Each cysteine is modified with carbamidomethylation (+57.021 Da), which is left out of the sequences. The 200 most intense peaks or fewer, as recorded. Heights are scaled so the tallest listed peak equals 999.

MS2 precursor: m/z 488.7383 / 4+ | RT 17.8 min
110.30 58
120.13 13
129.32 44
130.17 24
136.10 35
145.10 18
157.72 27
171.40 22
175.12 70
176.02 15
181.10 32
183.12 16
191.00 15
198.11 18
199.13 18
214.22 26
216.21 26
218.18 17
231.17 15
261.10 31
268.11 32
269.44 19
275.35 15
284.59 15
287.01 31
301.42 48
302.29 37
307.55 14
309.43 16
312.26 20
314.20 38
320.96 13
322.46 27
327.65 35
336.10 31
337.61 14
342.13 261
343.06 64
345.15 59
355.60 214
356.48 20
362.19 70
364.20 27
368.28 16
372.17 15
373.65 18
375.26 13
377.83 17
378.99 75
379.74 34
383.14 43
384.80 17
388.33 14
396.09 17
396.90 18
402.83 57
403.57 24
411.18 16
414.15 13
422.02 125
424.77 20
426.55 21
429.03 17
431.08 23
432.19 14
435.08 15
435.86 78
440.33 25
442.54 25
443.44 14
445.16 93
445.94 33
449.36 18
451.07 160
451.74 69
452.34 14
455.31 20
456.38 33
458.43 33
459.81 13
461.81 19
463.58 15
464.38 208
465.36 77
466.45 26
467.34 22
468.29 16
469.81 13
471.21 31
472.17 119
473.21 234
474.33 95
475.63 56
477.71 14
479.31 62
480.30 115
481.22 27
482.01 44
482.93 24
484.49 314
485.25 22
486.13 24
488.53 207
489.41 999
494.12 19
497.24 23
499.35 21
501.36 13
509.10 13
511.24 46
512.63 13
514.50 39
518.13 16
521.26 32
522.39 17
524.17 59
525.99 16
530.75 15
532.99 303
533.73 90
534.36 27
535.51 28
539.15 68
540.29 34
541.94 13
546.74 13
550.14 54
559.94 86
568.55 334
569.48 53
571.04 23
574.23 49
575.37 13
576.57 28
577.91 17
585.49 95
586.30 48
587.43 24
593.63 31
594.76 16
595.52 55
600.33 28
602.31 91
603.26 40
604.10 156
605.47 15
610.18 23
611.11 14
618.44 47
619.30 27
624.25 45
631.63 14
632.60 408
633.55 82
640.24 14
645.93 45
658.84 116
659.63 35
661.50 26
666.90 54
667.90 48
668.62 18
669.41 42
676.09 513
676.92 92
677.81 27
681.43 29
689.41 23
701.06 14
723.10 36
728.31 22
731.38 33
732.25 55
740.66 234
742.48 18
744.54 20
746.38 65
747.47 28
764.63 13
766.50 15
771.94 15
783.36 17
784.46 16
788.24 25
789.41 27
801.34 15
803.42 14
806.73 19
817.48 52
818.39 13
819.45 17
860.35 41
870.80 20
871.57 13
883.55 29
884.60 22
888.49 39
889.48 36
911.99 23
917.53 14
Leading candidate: RGQMESGAAHYQTFGRR
Confidence: firm, 99%
Other possibilities: n/a
Elemental formula: C81H126N30O25S; Precursor error: +0.5 ppm; Intensity explained: 39%; Backbone bonds with an ion: 10 of 16; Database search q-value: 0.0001; Order not fixed by the main ion series: R1-Q3, Y11-Q12, T13-R16
Peak assignments: 136.10 = Y immonium; 175.12 = y1; 342.13 = b3; 345.15 = b6²⁺; 355.60 = y8³⁺; 422.02 = y11³⁺; 435.86 = b9-H2O²⁺; 451.07 = y12³⁺; 464.38 = y7²⁺; 473.21 = b4; 474.33 = b4 M+1; 484.49 = prec-H2O⁴⁺; 532.99 = y8²⁺; 568.55 = y9²⁺; 602.31 = b5; 603.26 = b5 M+1; 604.10 = y10²⁺; 632.60 = y11²⁺; 658.84 = b12²⁺; 676.09 = y12²⁺; 740.66 = y13²⁺; 817.48 = b8; 818.39 = b8 M+1

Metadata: The sample derives from Methylorubrum extorquens PA1. Conditions of this sample: strain: PA1; material: bacterial cells; setting: in planta (Arabidopsis thaliana phyllosphere). Cleaved with trypsin. Instrument = Orbitrap Fusion; fragmentation = HCD. Fragment masses are of low resolution, good to about 0.5 m/z.